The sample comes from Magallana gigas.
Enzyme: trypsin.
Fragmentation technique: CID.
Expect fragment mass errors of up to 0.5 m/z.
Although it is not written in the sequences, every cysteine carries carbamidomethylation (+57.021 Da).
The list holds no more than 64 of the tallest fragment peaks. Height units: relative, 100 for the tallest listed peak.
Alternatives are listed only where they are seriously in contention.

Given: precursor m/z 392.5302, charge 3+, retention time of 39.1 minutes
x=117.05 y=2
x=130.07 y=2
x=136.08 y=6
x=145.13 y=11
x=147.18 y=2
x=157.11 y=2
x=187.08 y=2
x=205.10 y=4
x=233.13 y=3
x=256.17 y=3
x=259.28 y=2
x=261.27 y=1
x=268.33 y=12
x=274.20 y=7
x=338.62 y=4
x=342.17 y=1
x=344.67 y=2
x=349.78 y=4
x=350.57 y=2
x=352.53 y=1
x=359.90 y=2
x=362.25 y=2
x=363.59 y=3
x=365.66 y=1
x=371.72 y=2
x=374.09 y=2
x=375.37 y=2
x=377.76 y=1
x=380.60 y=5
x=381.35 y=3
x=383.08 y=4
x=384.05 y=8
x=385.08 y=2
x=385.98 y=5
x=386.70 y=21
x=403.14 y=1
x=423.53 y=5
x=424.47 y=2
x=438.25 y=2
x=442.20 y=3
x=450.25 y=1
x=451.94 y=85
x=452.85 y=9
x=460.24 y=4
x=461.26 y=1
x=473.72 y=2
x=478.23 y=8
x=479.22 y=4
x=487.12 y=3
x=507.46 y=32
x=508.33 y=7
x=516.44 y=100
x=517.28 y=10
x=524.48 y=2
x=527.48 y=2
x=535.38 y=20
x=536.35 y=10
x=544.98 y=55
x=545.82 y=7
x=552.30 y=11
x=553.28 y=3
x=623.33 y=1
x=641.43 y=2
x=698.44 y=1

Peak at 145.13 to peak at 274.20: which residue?
The gap equals 129.07 and corresponds to glutamate (E), which has a residue mass of 129.04.

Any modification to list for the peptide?
Negative.

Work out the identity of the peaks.
* 438.25 = y3+ +YKK
* 535.38 = y4+ +P
* 268.33 = y4++
* 349.78 = y5++ +Y
* 451.94 = y7++ +GF
* 516.44 = y8++ +E
* 544.98 = y9++ +G
* 145.13 = b2+ +SG
* 274.20 = b3+ +E
* 478.23 = b5+ +GF
* 256.17 = b3-H2O+
* 386.70 = precursor-H2O+++
* 136.08 = imm(Y)

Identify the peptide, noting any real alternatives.
1. SGEGFYPYKK (prob. 99%)

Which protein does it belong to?
Hydroxyacyl-coenzyme A dehydrogenase, mitochondrial (CGI_10007699, K1PLM3), residues 300 to 309 (not unique: other genes encoding it, 3).